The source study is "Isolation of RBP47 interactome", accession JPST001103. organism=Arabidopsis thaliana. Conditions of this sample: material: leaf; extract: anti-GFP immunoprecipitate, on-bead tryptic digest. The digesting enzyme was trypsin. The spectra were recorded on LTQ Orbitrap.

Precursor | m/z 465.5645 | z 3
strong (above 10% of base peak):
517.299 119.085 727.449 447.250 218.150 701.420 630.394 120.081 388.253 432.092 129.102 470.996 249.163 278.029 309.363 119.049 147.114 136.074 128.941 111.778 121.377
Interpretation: FDNTSEALEAVAK
P(correct): 0.99
Elemental formula: C60H95N15O23
Calculated monoisotopic mass: 1393.6725 Da
Intensity explained: 46%
Precursor neutral mass: 1393.672 Da
Ion assignments:
y(1) +K 147.114
y(2) +A 218.150
y(4) +AV 388.253
y(5) +E 517.299
y(6) +L 630.394
y(7) +A 701.420
y(1)-H2O 129.102
imm F 120.081